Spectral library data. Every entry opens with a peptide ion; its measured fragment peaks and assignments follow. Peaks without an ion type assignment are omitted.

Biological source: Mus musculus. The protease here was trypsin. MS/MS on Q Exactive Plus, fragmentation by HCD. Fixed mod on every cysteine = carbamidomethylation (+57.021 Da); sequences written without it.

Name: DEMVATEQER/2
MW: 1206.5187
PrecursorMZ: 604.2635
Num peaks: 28
84.04 6 immonium E-H2O
88.04 3 a1
101.07 4 immonium Q
102.06 6 immonium E
104.05 21 immonium M
171.11 2 VA internal
175.12 21 y1
203.12 14 MV-CO internal
217.08 38 a2
231.12 5 MV internal
240.10 4 EQ-H2O internal
245.08 94 b2
258.11 7 EQ internal
304.16 3 y2
358.11 2 b3-H2O
358.17 3 y6-H2O++
376.12 33 b3
415.19 3 y3-NH3
432.22 10 y3
475.18 5 b4
561.26 8 y4
662.31 33 y5
715.34 8 y6-H2O
716.33 3 y6-NH3
733.35 100 y6
814.41 3 y7-H2O
832.41 44 y7
963.46 20 y8
Est. probability: 0.90